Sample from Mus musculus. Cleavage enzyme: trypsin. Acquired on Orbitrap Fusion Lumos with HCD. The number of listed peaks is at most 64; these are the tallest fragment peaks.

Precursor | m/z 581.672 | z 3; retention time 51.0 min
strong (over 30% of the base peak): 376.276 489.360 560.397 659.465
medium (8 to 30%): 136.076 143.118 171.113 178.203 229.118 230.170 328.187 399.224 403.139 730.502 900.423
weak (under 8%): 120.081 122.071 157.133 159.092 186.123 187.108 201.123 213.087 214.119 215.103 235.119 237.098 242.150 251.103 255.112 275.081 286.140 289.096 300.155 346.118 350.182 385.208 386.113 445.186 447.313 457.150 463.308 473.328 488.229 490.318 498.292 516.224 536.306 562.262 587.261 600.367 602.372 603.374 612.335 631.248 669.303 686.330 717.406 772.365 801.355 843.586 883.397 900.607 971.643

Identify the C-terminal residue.
K, lysine.

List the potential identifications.
- IDVAVNC[+57.0215]AGIAVAIK[+229.1629] - 0.99

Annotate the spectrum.
376.28 = y1, 489.36 = y2, 560.40 = y3, 659.47 = y4, 730.50 = y5, 843.59 = y6, 900.61 = y7, 971.64 = y8, 229.12 = b2, 328.19 = b3, 399.22 = b4, 498.29 = b5, 612.34 = b6, 772.37 = b7, 900.42 = b9, 883.40 = b9-NH3, 201.12 = a2, 143.12 = VA-CO internal, 171.11 = VA internal, 186.12 = VN-CO internal, 187.11 = DV-CO internal, 214.12 = VN internal, 215.10 = DV internal, 242.15 = AGI internal, 275.08 = NC[+57.0215] internal, 286.14 = DVA internal, 289.10 = C[+57.0215]AG internal, 346.12 = NC[+57.0215]A internal, 385.21 = DVAV internal, 403.14 = NC[+57.0215]AG internal, 445.19 = AVNC[+57.0215] internal, 230.17 = tag ion

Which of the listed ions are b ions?
b2, b3, b4, b5, b6, b7 and b9.